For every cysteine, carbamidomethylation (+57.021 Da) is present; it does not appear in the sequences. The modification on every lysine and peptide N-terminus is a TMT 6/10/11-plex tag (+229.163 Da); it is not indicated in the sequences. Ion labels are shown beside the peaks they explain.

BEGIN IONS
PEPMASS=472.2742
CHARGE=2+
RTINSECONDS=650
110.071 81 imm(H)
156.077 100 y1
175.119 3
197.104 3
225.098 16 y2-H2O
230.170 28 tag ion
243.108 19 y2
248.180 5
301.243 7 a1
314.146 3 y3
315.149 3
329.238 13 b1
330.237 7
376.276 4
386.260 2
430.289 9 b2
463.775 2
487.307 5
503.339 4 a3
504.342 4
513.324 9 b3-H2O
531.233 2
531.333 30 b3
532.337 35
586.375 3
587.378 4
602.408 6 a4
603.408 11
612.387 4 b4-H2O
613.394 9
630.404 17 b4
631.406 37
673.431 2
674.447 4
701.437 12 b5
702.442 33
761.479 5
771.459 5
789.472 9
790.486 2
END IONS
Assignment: VTTVASH
Probability: 0.99
Elemental formula: C38[13C]4H71N10[15N]O13; Calculated monoisotopic mass: 942.5337 Da; Precursor error: +0.1 ppm; Explained intensity: 64%; Bond coverage: 6 of 6; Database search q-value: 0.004; Organism: Homo sapiens; Residues whose order the peaks leave open: none

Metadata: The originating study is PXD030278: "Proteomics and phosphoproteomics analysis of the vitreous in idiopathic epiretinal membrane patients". Sampled organism(s): Homo sapiens. Experimental condition: material: vitreous humor. The digest was prepared with trypsin. The peptide ions were fragmented by HCD; the mass spectrometer was Orbitrap Exploris 480.